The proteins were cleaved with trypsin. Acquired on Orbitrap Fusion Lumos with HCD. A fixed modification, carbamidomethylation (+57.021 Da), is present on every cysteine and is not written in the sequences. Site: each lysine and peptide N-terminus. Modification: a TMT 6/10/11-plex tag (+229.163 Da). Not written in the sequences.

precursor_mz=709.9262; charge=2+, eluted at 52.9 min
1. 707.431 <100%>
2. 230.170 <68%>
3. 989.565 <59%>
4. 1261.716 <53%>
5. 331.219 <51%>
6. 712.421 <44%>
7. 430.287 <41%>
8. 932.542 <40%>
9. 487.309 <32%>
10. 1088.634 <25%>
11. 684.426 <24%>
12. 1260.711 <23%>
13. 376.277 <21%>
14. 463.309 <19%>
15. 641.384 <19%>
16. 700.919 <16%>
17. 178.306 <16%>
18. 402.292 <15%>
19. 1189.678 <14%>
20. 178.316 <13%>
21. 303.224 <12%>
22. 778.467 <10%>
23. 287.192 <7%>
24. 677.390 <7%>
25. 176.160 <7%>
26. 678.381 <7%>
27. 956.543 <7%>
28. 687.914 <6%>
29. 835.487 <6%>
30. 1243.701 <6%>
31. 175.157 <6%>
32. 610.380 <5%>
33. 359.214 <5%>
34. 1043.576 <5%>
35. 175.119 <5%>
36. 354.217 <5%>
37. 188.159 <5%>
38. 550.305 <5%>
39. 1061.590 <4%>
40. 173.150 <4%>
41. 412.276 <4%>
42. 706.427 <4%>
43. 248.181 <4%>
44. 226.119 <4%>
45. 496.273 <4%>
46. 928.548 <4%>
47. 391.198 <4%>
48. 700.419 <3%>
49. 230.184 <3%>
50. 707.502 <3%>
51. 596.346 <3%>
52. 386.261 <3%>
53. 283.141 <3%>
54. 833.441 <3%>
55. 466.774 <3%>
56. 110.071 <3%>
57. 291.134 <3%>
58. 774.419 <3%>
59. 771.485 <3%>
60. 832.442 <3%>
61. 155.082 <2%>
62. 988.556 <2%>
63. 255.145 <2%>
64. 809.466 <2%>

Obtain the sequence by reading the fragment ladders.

The precursor ion at m/z 709.9262 carries charge 2+, so its neutral mass is 1417.838 Da.

y ions read from the C-terminal end; the starting point is water plus a proton (19.018):
y1 376.277: +357.259 = K(+229.16)
y2 463.309: +87.032 = S
y3 610.380: +147.071 = F
y4 707.431: +97.051 = P
y5 778.467: +71.036 = A
y6 835.487: +57.020 = G
y7 932.542: +97.055 = P
y8 989.565: +57.023 = G
y9 1088.634: +99.069 = V
Gap between the last y ion and the whole peptide (MH+): 330.21 = T with the terminal +229.16

b ions read from the N-terminal end; the starting point is a proton (1.007):
b1 331.219: +330.212 = T with the terminal +229.16
b2 430.287: +99.068 = V
b3 487.309: +57.022 = G
b5 641.384: +154.075 = maybe G + P; order not shown
b6 712.421: +71.037 = A
b8 956.543: +244.122 = maybe F + P, or L/I + M; order not shown
b9 1043.576: +87.033 = S
End of the b ladder to MH+ - H2O: 357.26 = K(+229.16)

Matched peptide: TVGPGAPFSK. Calculated mass: 1417.833 Da.

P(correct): 99%
Fragment annotation: 707.43 -> y4, 230.17 -> whole tag, 989.57 -> y8, 331.22 -> b1, 712.42 -> b6, 430.29 -> b2, 932.54 -> y7, 487.31 -> b3, 1088.63 -> y9, 684.43 -> a6, 376.28 -> y1, 463.31 -> y2, 641.38 -> b5, 700.92 -> prec-H2O++, 402.29 -> a2, 303.22 -> a1, 778.47 -> y5, 956.54 -> b8, 835.49 -> y6, 610.38 -> y3, 1043.58 -> b9, 412.28 -> b2-H2O, 226.12 -> internal-PGA, 928.55 -> a8, 283.14 -> internal-GPGA, 466.77 -> y7++, 155.08 -> internal-GP